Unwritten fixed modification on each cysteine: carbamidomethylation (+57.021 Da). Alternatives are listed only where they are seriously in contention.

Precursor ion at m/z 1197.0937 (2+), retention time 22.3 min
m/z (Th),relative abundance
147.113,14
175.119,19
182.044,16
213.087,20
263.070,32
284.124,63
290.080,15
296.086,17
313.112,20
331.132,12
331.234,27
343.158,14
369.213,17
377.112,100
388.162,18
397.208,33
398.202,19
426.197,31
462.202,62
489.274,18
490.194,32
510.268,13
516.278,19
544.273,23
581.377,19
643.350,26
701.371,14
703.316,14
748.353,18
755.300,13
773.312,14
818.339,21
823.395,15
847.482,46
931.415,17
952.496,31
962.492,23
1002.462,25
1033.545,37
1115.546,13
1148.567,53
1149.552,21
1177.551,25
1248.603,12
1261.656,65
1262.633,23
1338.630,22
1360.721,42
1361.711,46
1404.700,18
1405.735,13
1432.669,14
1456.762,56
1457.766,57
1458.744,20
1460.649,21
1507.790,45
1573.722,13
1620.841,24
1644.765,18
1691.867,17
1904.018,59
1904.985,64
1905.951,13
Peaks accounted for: 147.113 is y1, 263.070 is b2, 284.124 is PDA internal, 313.112 is b4-CH4SO, 331.234 is y3, 377.112 is b4, 397.208 is LPDA internal, 426.197 is b5-CH4SO, 462.202 is a5, 490.194 is b5, 544.273 is PDALF internal, 581.377 is y5, 755.300 is b8-H2O, 773.312 is b8, 847.482 is y7, 952.496 is y17^2, 962.492 is y8, 1033.545 is y9, 1148.567 is y10, 1261.656 is y11, 1360.721 is y12, 1507.790 is y13
Match: DM(ox)GGLPDALFVIDADHEHIAIK, 0.99
Molecular formula: C106H165N27O34S | Precursor mass error: -0.2 ppm | Matched intensity: 47% | Bond coverage: 14 of 21 | Protein match: Small ribosomal subunit protein uS2 (rpsB, P0A7V2) | Protein positions: 153-174 | Species: Escherichia coli

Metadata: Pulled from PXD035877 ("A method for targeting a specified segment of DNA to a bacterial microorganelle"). The sample was prepared from Escherichia coli. Recorded for this sample: strain: JW0336 (Keio collection, lacI deletion); material: affinity-purified Pdu microcompartments; treatment: L-arabinose induction; dose: 0.4% L-arabinose; time: 1 h induction; medium: M9 minimal medium with 0.2% glucose; extract: SDS-PAGE gel band tryptic digest; method: nanoLC C18, solariX XR FT-ICR, HCD MS/MS. The sample was digested using trypsin. Fragmentation | HCD.